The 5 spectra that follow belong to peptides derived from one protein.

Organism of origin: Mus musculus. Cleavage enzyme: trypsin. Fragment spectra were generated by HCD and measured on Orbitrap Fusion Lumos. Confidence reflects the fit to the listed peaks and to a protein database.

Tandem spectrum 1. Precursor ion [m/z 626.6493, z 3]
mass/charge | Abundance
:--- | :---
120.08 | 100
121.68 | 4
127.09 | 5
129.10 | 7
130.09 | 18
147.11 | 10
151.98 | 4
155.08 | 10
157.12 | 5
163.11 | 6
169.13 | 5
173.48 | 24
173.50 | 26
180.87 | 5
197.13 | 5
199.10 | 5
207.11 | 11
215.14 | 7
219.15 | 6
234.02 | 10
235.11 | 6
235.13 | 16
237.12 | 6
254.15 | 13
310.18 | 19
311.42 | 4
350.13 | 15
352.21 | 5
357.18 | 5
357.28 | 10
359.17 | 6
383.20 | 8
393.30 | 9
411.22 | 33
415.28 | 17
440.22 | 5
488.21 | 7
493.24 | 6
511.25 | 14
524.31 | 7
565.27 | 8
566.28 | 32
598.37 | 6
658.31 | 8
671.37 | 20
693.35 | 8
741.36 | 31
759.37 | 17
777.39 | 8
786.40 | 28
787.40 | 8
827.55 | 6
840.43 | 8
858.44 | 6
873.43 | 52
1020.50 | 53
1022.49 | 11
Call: GPVEGAFTVFSDFLTYK
How sure: firm
Fragment ions:
120.08 imm F
127.09 a2
129.10 y1-H2O
130.09 y1-NH3
147.11 y1
155.08 b2
169.13 internal PV-CO
197.13 internal PV
207.11 internal FS-CO
215.14 internal LT
235.11 internal FS
254.15 b3
310.18 y2
350.13 internal FSD
383.20 b4
411.22 y3
440.22 b5
493.24 b6-H2O
511.25 b6
524.31 y4
658.31 b7
671.37 y5
741.36 b8-H2O
759.37 b8
786.40 y6
840.43 b9-H2O
858.44 b9
873.43 y7
1020.50 y8

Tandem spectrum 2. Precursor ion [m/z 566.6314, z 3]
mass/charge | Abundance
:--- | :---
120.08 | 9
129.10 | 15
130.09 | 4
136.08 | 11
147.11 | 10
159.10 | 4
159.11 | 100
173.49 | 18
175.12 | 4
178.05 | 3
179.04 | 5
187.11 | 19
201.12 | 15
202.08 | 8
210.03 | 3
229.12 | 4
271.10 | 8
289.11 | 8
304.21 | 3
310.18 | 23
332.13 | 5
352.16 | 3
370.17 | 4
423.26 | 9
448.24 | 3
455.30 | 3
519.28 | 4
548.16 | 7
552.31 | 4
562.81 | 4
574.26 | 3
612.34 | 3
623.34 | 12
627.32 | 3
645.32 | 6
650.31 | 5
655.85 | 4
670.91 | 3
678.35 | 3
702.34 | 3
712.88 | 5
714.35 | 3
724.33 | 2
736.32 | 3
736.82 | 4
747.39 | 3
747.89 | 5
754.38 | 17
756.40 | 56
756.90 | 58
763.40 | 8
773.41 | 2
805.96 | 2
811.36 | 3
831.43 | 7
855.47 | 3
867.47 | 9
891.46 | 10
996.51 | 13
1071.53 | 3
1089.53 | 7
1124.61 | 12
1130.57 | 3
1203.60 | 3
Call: SVSNSVKEIMAEIYK
How sure: firm
Fragment ions:
129.10 y1-H2O
130.09 y1-NH3
136.08 imm Y
147.11 y1
159.11 a2
187.11 b2
202.08 internal SN
271.10 internal SNS-H2O
289.11 internal SNS
310.18 y2
332.13 internal MAE
370.17 b4-H2O
423.26 y3
562.81 y9++
612.34 y10++
623.34 y5
655.85 y11++
712.88 y12++
747.39 y13-H2O++
747.89 y13-NH3++
754.38 y6
756.40 y13++
756.90 y13++ 13C
831.43 b8
867.47 y7
996.51 y8
1124.61 y9

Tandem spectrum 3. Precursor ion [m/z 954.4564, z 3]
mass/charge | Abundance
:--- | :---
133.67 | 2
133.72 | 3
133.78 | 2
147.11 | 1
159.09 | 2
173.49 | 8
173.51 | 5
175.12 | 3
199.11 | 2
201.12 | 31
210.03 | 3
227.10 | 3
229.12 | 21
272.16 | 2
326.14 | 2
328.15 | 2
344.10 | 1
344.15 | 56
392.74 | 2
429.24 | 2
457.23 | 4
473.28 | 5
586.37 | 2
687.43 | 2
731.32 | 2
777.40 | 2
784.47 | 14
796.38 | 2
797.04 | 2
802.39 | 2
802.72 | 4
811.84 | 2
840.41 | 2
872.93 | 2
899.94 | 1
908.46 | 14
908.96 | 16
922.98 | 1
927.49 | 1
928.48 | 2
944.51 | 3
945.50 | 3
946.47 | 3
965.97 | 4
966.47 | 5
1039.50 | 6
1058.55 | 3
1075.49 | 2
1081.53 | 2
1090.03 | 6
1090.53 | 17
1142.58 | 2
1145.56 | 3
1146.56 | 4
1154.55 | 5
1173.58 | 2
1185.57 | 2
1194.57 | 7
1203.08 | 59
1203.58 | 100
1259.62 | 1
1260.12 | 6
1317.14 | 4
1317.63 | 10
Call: DIDLPETFDAREQWSNC[Carbamidomethyl]PTIGQIR
How sure: firm
Fragment ions:
159.09 imm W
175.12 y1
199.11 internal PT
201.12 a2
227.10 internal PE
229.12 b2
272.16 internal TIG
326.14 b3-H2O
328.15 internal PET
344.15 b3
392.74 y7++
429.24 a4
457.23 b4
473.28 y4
586.37 y5
784.47 y7
872.93 y14++
899.94 y15-NH3++
908.46 y15++
908.96 y15++ 13C
927.49 y8-NH3
944.51 y8
965.97 y16++
966.47 y16++ 13C
1039.50 y17++
1058.55 y9
1090.03 y18++
1145.56 y10
1146.56 y10 13C
1154.55 y19++
1194.57 y20-NH3++
1203.08 y20++
1203.58 y20++ 13C
1259.62 y21++
1317.14 y22++
1317.63 y22++ 13C

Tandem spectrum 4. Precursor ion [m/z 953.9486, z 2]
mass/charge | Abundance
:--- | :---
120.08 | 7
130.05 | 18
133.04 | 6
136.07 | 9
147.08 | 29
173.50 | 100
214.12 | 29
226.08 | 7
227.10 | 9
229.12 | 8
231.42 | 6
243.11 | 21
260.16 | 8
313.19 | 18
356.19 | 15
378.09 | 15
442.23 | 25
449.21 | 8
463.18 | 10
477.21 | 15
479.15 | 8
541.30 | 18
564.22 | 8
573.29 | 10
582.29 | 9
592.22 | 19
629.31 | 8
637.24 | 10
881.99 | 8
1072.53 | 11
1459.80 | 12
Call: VNVEVSAEDLLTC[Carbamidomethyl]C[Carbamidomethyl]GIQ
How sure: firm
Fragment ions:
130.05 y1-NH3
133.04 imm C(cam)
147.08 y1
214.12 b2
260.16 y2
313.19 b3
442.23 b4
477.21 y4
541.30 b5
637.24 y5

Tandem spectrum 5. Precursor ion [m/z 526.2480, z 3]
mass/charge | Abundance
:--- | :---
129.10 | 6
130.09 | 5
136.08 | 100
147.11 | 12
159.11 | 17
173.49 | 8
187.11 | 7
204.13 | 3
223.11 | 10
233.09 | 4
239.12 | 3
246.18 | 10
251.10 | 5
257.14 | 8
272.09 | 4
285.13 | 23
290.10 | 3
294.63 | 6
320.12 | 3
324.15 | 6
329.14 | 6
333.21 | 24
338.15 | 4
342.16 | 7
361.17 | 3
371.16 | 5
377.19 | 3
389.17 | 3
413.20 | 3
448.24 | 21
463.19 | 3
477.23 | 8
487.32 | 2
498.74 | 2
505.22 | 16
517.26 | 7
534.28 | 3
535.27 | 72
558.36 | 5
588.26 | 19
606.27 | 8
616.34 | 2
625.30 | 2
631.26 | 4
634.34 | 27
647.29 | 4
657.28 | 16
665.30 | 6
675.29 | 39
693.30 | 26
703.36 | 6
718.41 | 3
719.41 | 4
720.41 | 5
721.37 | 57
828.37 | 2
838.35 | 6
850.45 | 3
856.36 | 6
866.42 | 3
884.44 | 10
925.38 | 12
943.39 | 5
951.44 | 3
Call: HFGYTSYSVSN[Deamidated]SVK
How sure: firm
Fragment ions:
129.10 y1-H2O
130.09 y1-NH3
136.08 imm Y
147.11 y1
159.11 internal SV-CO
187.11 internal SV
223.11 internal SY-CO
233.09 internal SY-H2O
246.18 y2
251.10 internal SY
257.14 a2
272.09 internal SN[Deamidated]S-H2O
285.13 b2
290.10 internal SN[Deamidated]S
294.63 b5-H2O++
324.15 b3-H2O
333.21 y3
338.15 b6-H2O++
342.16 b3
389.17 internal SVSN[Deamidated]
448.24 y4
463.19 b8-H2O++
477.23 a4
505.22 b4
517.26 y5-H2O
535.27 y5
588.26 b5-H2O
606.27 b5
634.34 y6
657.28 b12-H2O++
665.30 a6
675.29 b6-H2O
693.30 b6
703.36 y7-H2O
721.37 y7
828.37 a7
838.35 b7-H2O
856.36 b7
866.42 y8-H2O
884.44 y8
925.38 b8-H2O
943.39 b8

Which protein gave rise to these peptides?
Cathepsin B (Ctsb, P10605).

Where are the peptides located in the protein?
DIDLPETFDAREQWSNCPTIGQIR (77-100), VNVEVSAEDLLTCCGIQ (129-145), HFGYTSYSVSNSVK (224-237), SVSNSVKEIMAEIYK (231-245), GPVEGAFTVFSDFLTYK (247-263).

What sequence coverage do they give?
80 out of 339 residues (24%).